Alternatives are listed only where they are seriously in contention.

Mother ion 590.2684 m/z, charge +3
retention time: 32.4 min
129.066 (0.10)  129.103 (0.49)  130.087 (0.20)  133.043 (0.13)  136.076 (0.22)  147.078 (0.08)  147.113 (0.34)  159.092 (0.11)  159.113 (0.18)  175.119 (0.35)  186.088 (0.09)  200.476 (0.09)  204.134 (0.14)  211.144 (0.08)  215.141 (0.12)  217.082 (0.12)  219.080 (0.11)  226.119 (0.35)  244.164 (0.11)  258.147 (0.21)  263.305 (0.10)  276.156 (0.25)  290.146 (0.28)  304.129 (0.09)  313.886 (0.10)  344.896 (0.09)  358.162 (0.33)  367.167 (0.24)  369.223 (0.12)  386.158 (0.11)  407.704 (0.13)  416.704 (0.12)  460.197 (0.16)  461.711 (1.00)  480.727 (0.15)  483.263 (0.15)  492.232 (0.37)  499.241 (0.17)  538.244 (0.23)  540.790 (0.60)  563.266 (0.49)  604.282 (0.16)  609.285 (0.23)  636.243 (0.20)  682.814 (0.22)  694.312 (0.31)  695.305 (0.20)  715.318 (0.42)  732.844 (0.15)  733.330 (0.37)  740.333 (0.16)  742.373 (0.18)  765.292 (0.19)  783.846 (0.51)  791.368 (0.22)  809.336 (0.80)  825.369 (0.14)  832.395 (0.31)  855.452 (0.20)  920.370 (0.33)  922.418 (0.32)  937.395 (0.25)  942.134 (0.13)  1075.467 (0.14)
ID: EHHLSEVQN(deam)MASEEK
Conf.: near certain
Alternative assignments: n/a
PTMs: deamidation on N9
Elemental formula: C72H113N21O29S
Precursor mass error: +5.6 ppm
Neutral mass: 1767.783 Da
Assignments:
m/z 147.113: y1
m/z 276.156: y2
m/z 492.232: y4
m/z 563.266: y5
m/z 694.312: y6
m/z 809.336: y7
m/z 937.395: y8
m/z 604.282: b5
m/z 733.330: b6
m/z 367.167: b6 2+
m/z 832.395: b7
m/z 416.704: b7 2+
m/z 480.727: b8 2+
m/z 1075.467: b9
m/z 538.244: b9 2+
m/z 129.103: y1-H2O
m/z 130.087: y1-NH3
m/z 258.147: y2-H2O
m/z 920.370: y8-NH3
m/z 460.197: y8-H2O 2+
m/z 386.158: b3-H2O
m/z 499.241: b4-H2O
m/z 715.318: b6-H2O
m/z 358.162: b6-H2O 2+
m/z 217.082: internal-SE

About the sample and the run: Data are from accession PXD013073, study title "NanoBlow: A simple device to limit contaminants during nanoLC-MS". The sample is from Mus musculus. The study tests a simple gas-curtain device (NanoBlow) that keeps contaminant ions out of the mass spectrometer inlet during nanoLC-MS. A mouse brain tryptic digest was injected repeatedly at two peptide loads to follow contaminant build-up and peptide identifications over many injections. The digestion used trypsin. Instrument used: Q Exactive. Fragmentation used: HCD.